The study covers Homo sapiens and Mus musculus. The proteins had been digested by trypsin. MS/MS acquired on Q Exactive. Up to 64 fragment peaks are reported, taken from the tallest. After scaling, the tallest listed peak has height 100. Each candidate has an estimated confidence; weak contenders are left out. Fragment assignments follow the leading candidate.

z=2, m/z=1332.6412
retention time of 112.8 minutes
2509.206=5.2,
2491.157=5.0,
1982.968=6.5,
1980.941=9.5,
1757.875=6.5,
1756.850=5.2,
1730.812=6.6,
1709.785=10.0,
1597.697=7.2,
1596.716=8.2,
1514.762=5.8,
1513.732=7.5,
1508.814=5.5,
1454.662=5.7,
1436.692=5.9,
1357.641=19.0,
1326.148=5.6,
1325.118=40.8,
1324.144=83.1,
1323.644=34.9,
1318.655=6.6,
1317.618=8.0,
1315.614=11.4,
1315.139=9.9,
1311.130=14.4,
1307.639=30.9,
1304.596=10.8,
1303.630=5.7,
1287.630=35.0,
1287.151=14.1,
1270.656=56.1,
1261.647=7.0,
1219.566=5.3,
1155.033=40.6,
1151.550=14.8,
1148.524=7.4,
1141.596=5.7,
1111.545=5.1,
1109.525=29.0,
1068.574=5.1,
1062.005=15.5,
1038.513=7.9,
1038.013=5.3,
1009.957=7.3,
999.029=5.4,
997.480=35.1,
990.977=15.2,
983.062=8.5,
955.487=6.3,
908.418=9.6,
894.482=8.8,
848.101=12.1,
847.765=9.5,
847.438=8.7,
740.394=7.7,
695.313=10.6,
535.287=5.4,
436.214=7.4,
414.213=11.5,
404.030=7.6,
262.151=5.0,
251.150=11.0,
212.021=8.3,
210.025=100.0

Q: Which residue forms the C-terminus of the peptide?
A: Arginine, R.

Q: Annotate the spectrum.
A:
y_2+ +SR 262.151
y_4+ +SS 436.214
y_5+ +V 535.287
y_6+ +C[Carbamidomethyl] 695.313
y_8+ +NV 908.418
y_11+ +GSV 1151.550
y_13+ +GV 1307.639
y_14+ +E 1436.692
y_15+ +C[Carbamidomethyl] 1596.716
y_16+ +L 1709.785
y_18++ +QR 997.480
y_19++ +E 1062.005
y_21++ +GE 1155.033
y_22++ +E 1219.566
b_8+ 955.487
b_9+ +L 1068.574
b_11+ +C[Carbamidomethyl]E 1357.641
b_13+ +GV 1513.732
b_16+ +GSV 1756.850
prec-H2O++ 1323.644
prec-NH3++ 1324.144
internal-EQR 414.213

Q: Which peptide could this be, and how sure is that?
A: LLEGEEQRLC[Carbamidomethyl]EGVGSVNVC[Carbamidomethyl]VSSSR
Reliability: 99%